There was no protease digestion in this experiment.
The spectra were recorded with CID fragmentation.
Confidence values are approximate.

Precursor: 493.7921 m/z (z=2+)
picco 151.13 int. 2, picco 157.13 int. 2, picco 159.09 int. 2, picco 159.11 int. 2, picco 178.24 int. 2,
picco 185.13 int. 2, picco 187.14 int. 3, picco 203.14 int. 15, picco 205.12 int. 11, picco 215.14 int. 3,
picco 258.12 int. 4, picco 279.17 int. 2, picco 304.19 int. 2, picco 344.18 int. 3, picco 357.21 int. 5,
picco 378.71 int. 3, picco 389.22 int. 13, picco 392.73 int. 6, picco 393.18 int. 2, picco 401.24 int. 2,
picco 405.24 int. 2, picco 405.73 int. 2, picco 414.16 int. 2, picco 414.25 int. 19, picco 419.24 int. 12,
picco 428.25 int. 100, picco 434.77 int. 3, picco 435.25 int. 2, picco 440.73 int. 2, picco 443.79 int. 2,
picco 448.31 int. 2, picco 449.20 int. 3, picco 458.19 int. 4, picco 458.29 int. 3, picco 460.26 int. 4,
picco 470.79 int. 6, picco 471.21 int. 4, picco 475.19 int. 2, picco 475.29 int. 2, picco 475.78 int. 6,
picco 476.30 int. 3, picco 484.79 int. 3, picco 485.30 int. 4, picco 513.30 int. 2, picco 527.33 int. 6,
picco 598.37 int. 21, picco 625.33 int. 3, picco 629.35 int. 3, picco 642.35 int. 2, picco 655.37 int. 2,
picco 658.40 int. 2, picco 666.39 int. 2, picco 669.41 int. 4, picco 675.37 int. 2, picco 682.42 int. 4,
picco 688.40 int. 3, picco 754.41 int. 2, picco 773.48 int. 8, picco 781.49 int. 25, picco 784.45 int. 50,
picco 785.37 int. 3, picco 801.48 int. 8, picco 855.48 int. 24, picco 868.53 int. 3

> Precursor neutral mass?
That works out to 985.570 Da: (m/z − 1.00728) × 2.

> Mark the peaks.
* 159.09 = Imm-W
* 187.14 = internal TL-CO
* 203.14 = y2
* 215.14 = internal TL
* 258.12 = internal AW
* 389.22 = y3
* 392.73 = b7++
* 414.25 = b4
* 419.24 = b8-H2O++
* 428.25 = b8++
* 460.26 = y4
* 484.79 = precursor-H2O++
* 527.33 = b5
* 598.37 = b6
* 784.45 = b7
* 855.48 = b8

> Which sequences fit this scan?
GRVTLAWAL
Confidence: firm
Likely interfering peptide: ALLDRIVSV [z=2] - b2 185.13, y2 205.12, y3 304.19, b6 682.42, y6 688.40, b7 781.49, y7 801.48, b8 868.53